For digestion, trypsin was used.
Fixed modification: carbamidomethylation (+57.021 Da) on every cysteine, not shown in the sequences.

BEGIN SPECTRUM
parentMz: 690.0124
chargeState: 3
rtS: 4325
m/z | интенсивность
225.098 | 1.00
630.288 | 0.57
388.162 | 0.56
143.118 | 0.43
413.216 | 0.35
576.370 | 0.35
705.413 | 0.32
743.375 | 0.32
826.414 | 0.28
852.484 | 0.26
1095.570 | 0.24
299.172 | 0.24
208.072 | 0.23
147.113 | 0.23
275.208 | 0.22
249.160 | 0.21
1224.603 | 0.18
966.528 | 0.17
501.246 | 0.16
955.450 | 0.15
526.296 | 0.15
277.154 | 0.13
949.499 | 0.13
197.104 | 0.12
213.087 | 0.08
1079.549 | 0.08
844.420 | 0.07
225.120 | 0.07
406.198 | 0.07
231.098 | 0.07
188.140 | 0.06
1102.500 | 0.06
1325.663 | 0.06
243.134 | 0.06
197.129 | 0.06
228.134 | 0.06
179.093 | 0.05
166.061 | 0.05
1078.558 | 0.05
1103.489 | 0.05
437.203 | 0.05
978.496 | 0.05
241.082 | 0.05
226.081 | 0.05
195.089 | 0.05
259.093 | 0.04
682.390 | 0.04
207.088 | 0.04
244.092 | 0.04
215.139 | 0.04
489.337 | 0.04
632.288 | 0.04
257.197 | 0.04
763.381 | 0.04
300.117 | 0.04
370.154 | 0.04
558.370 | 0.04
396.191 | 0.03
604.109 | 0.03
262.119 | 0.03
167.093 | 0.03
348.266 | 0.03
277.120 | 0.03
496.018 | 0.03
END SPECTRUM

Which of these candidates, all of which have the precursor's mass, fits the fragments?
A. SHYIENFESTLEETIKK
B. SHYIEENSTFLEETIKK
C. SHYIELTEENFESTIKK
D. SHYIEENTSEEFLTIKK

Option C.

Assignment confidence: firm
Peak assignments: y1 = 147.11; a2 = 197.10; LT-H2O internal = 197.13; b2-H2O = 207.09; TE-H2O internal = 213.09; LT internal = 215.14; b2 = 225.10; EN-H2O internal = 226.08; TE internal = 231.10; EE-H2O internal = 241.08; IE internal = 243.13; EN internal = 244.09; YI-CO internal = 249.16; y2-H2O = 257.20; EE internal = 259.09; NF internal = 262.12; y2 = 275.21; FE internal = 277.12; YI internal = 277.15; b3-H2O = 370.15; b3 = 388.16; YIE internal = 406.20; y4 = 489.34; b4 = 501.25; y5 = 576.37; b5 = 630.29; y6 = 705.41; b6 = 743.38; b7-H2O = 826.41; b7 = 844.42; y7 = 852.48; y8-NH3 = 949.50; b8-H2O = 955.45; y8 = 966.53; y9 = 1095.57; b9 = 1102.50; y10 = 1224.60; y11 = 1325.66